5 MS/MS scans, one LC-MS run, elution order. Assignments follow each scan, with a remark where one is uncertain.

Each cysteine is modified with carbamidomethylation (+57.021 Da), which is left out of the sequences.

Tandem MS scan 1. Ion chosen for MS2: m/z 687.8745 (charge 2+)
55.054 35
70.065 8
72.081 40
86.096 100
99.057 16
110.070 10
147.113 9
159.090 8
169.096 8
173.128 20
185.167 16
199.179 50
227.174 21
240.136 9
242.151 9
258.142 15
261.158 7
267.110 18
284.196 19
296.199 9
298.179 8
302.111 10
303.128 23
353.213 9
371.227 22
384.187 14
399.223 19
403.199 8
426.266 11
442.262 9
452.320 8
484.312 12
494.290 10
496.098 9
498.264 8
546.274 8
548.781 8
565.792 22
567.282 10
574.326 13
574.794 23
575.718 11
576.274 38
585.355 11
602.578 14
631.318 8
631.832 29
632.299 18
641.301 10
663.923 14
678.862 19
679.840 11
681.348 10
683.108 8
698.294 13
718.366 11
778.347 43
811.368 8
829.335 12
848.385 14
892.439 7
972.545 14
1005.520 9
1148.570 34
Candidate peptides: {"ILGSLIAMYEHK": "high, 99%"}
Fragment ions:
55.054 35 ?
70.065 8 ?
72.081 40 ?
86.096 100 Imm-L/I
99.057 16 ?
110.070 10 Imm-H
147.113 9 y1
159.090 8 ?
169.096 8 ?
173.128 20 ?
185.167 16 ?
199.179 50 a2
227.174 21 b2
240.136 9 ?
242.151 9 ?
258.142 15 internal LGS
261.158 7 ?
267.110 18 internal EH
284.196 19 b3
296.199 9 ?
298.179 8 ?
302.111 10 ?
303.128 23 ?
353.213 9 b4-H2O
371.227 22 b4
384.187 14 ?
399.223 19 ?
403.199 8 ?
426.266 11 ?
442.262 9 ?
452.320 8 ?
484.312 12 b5
494.290 10 ?
496.098 9 ?
498.264 8 ?
546.274 8 y9++
548.781 8 ?
565.792 22 y10-H2O++
567.282 10 ?
574.326 13 ?
574.794 23 y10++
575.718 11 ?
576.274 38 y4
585.355 11 ?
602.578 14 ?
631.318 8 ?
631.832 29 ?
632.299 18 ?
641.301 10 ?
663.923 14 ?
678.862 19 p-H2O++
679.840 11 ?
681.348 10 ?
683.108 8 ?
698.294 13 ?
718.366 11 ?
778.347 43 y6
811.368 8 ?
829.335 12 ?
848.385 14 ?
892.439 7 ?
972.545 14 ?
1005.520 9 ?
1148.570 34 y10

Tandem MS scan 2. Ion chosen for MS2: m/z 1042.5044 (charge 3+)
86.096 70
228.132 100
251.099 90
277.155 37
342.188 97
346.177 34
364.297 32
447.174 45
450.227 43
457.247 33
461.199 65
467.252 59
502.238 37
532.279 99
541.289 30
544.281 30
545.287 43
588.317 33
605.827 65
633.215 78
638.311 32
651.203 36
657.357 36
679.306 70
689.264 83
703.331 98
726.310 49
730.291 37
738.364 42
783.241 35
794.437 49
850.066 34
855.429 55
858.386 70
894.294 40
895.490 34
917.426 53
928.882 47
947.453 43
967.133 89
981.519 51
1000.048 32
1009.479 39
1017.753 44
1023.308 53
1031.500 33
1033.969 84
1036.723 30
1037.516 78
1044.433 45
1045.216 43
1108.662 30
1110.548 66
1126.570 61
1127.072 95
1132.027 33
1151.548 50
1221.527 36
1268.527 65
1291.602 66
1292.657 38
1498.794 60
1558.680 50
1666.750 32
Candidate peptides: {"AVDCGWGKPISESLESVSLGCVHISPANR": "fairly high, 90%"}
Fragment ions:
86.096 70 Imm-L/I
228.132 100 ?
251.099 90 ?
277.155 37 ?
342.188 97 y3-H2O
346.177 34 ?
364.297 32 ?
447.174 45 ?
450.227 43 ?
457.247 33 y4
461.199 65 ?
467.252 59 ?
502.238 37 ?
532.279 99 ?
541.289 30 ?
544.281 30 y5
545.287 43 ?
588.317 33 ?
605.827 65 ?
633.215 78 ?
638.311 32 ?
651.203 36 ?
657.357 36 y6
679.306 70 ?
689.264 83 b6
703.331 98 ?
726.310 49 ?
730.291 37 ?
738.364 42 ?
783.241 35 ?
794.437 49 y7
850.066 34 ?
855.429 55 ?
858.386 70 ?
894.294 40 ?
895.490 34 ?
917.426 53 ?
928.882 47 ?
947.453 43 y26+++
967.133 89 ?
981.519 51 ?
1000.048 32 ?
1009.479 39 ?
1017.753 44 ?
1023.308 53 ?
1031.500 33 ?
1033.969 84 ?
1036.723 30 ?
1037.516 78 ?
1044.433 45 ?
1045.216 43 ?
1108.662 30 ?
1110.548 66 y10
1126.570 61 y21++
1127.072 95 y21++ isotope
1132.027 33 ?
1151.548 50 ?
1221.527 36 ?
1268.527 65 ?
1291.602 66 b24++
1292.657 38 y12-H2O
1498.794 60 ?
1558.680 50 ?
1666.750 32 ?

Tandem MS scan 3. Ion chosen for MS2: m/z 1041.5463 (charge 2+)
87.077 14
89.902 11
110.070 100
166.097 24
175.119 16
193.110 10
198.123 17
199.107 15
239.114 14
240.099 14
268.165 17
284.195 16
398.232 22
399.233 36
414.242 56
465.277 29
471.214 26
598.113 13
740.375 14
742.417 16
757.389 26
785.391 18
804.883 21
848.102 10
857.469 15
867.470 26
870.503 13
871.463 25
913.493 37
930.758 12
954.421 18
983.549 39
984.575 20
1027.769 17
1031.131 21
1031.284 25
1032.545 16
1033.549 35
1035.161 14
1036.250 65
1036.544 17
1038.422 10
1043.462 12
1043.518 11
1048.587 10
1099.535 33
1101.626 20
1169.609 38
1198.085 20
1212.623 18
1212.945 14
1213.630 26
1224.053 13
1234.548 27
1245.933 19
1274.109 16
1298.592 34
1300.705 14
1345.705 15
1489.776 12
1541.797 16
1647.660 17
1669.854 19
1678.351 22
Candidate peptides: {"HTLLEYLLGEGNLSQPAAR": "high, 99%"}
Fragment ions:
87.077 14 ?
89.902 11 ?
110.070 100 Imm-H
166.097 24 ?
175.119 16 y1
193.110 10 ?
198.123 17 ?
199.107 15 ?
239.114 14 b2
240.099 14 ?
268.165 17 ?
284.195 16 internal LLG
398.232 22 ?
399.233 36 ?
414.242 56 y4
465.277 29 b4
471.214 26 ?
598.113 13 ?
740.375 14 ?
742.417 16 y7
757.389 26 b6
785.391 18 ?
804.883 21 ?
848.102 10 ?
857.469 15 ?
867.470 26 ?
870.503 13 ?
871.463 25 ?
913.493 37 y9
930.758 12 ?
954.421 18 ?
983.549 39 b8
984.575 20 ?
1027.769 17 ?
1031.131 21 ?
1031.284 25 ?
1032.545 16 p-H2O++
1033.549 35 ?
1035.161 14 ?
1036.250 65 ?
1036.544 17 ?
1038.422 10 ?
1043.462 12 ?
1043.518 11 ?
1048.587 10 ?
1099.535 33 y11
1101.626 20 ?
1169.609 38 b10
1198.085 20 ?
1212.623 18 y12
1212.945 14 ?
1213.630 26 y12 isotope
1224.053 13 ?
1234.548 27 ?
1245.933 19 ?
1274.109 16 ?
1298.592 34 ?
1300.705 14 ?
1345.705 15 ?
1489.776 12 ?
1541.797 16 ?
1647.660 17 ?
1669.854 19 ?
1678.351 22 ?

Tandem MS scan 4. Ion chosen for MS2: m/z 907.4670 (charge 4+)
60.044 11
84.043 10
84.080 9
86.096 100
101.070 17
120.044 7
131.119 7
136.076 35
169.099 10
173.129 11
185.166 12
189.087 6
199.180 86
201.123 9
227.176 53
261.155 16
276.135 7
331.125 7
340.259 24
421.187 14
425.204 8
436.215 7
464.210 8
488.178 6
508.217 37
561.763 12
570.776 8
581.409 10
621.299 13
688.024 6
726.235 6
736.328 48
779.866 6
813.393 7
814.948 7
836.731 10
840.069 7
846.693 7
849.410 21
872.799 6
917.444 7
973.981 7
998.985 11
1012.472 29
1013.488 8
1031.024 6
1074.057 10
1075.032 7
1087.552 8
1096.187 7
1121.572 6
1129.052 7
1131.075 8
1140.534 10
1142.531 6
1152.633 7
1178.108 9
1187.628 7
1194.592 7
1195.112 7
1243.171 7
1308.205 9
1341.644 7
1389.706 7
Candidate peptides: {"LILSEN(deam)FLSELHKDSFEGLLSLQYLDLSCNK": "low, 60%", "LILSENFLSELHKDSFEGLLSLQYLDLSCNK isolated at M+1": "very low, 15%"}
A deamidated peptide is hard to tell from a heavier isotope of the unmodified one.
Fragment ions, taking the likeliest candidate:
60.044 11 Imm-S
84.043 10 Imm-E-H2O
84.080 9 Imm-K-NH3
86.096 100 Imm-L/I
101.070 17 Imm-Q
120.044 7 ?
131.119 7 ?
136.076 35 Imm-Y
169.099 10 ?
173.129 11 internal LS-CO
185.166 12 ?
189.087 6 ?
199.180 86 a2
201.123 9 internal LS
227.176 53 b2
261.155 16 y2
276.135 7 ?
331.125 7 ?
340.259 24 b3
421.187 14 y3
425.204 8 y7++
436.215 7 ?
464.210 8 ?
488.178 6 ?
508.217 37 y4
561.763 12 y9-H2O++
570.776 8 y9++
581.409 10 ?
621.299 13 y5
688.024 6 ?
726.235 6 ?
736.328 48 y6
779.866 6 ?
813.393 7 ?
814.948 7 ?
836.731 10 ?
840.069 7 ?
846.693 7 ?
849.410 21 y7
872.799 6 ?
917.444 7 ?
973.981 7 ?
998.985 11 ?
1012.472 29 y8
1013.488 8 ?
1031.024 6 b18++
1074.057 10 ?
1075.032 7 ?
1087.552 8 b19++
1096.187 7 ?
1121.572 6 ?
1129.052 7 ?
1131.075 8 ?
1140.534 10 y9
1142.531 6 ?
1152.633 7 ?
1178.108 9 ?
1187.628 7 b21++
1194.592 7 ?
1195.112 7 ?
1243.171 7 ?
1308.205 9 b23++
1341.644 7 ?
1389.706 7 b24++

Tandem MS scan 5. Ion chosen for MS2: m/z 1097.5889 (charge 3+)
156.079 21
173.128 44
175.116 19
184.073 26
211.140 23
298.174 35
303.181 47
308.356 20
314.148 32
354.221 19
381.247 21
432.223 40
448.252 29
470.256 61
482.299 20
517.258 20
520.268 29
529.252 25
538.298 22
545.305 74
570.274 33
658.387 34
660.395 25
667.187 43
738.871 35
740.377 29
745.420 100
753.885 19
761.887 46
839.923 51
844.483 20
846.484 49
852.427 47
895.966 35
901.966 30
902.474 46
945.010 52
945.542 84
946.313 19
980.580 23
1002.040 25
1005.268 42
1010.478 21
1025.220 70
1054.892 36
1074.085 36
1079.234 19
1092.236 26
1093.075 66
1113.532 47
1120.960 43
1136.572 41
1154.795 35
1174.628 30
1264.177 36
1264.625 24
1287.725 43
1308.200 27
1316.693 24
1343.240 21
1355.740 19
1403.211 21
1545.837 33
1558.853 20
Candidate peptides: {"SIPLAVTDALGHIMEQ(deam)LNVLTQTVSILEQR": "low, 40%", "SIPLAVTDALGHIMEQLNVLTQTVSILEQR isolated at M+1": "very low, 30%", "SIPLAVTDALGHIMEQLN(deam)VLTQTVSILEQR": "very low, 15%"}
Fragment ions, taking the likeliest candidate:
156.079 21 ?
173.128 44 a2
175.116 19 y1
184.073 26 ?
211.140 23 ?
298.174 35 b3
303.181 47 y2
308.356 20 ?
314.148 32 ?
354.221 19 ?
381.247 21 internal PLAV
432.223 40 y3
448.252 29 ?
470.256 61 ?
482.299 20 b5
517.258 20 ?
520.268 29 ?
529.252 25 ?
538.298 22 ?
545.305 74 y4
570.274 33 ?
658.387 34 y5
660.395 25 ?
667.187 43 ?
738.871 35 ?
740.377 29 ?
745.420 100 y6
753.885 19 ?
761.887 46 ?
839.923 51 ?
844.483 20 y7
846.484 49 ?
852.427 47 ?
895.966 35 b17++
901.966 30 ?
902.474 46 ?
945.010 52 ?
945.542 84 y8
946.313 19 ?
980.580 23 ?
1002.040 25 y17++
1005.268 42 ?
1010.478 21 ?
1025.220 70 ?
1054.892 36 ?
1074.085 36 ?
1079.234 19 ?
1092.236 26 ?
1093.075 66 ?
1113.532 47 ?
1120.960 43 ?
1136.572 41 ?
1154.795 35 ?
1174.628 30 y10
1264.177 36 ?
1264.625 24 ?
1287.725 43 y11
1308.200 27 b25-H2O++
1316.693 24 ?
1343.240 21 ?
1355.740 19 ?
1403.211 21 ?
1545.837 33 y28++
1558.853 20 b29++

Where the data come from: The sample is from Equus caballus. Conditions of this sample: material: spermatozoa; method: reversed-phase UHPLC, positive ESI, Q-TOF, auto MS/MS, label-free. Proteolytic enzyme: trypsin. The experiment used CID for fragmentation.